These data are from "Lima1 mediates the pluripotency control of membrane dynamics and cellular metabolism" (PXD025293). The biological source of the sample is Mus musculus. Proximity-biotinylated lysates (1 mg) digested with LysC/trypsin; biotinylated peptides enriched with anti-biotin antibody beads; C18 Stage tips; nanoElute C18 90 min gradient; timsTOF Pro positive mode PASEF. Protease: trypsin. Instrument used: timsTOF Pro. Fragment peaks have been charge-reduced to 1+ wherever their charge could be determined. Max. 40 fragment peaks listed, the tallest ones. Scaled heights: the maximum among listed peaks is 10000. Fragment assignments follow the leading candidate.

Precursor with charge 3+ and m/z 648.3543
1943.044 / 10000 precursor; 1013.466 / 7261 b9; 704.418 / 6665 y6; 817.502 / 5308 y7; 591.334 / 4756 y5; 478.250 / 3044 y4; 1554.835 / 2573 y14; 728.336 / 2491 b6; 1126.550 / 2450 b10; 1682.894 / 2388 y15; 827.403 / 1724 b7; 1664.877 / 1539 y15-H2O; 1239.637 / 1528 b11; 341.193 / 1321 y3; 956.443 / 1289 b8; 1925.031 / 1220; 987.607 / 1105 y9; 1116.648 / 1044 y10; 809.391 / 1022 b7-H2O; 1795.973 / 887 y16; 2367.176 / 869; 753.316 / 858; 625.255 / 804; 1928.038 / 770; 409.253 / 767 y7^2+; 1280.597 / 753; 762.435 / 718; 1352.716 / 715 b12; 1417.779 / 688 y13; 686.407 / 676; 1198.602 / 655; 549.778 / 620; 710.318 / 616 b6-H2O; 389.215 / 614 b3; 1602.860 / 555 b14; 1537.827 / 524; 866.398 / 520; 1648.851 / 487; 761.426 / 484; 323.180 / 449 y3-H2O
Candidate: FIQHDSVEGILIIHHGK, almost certain, 99%
Mods: none
Formula: C89H139N25O24
Monoisotopic mass: 1942.0425 Da
Precursor mass error: -0.7 ppm
Intensity explained: 86%
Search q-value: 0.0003
Protein's organism: Mus musculus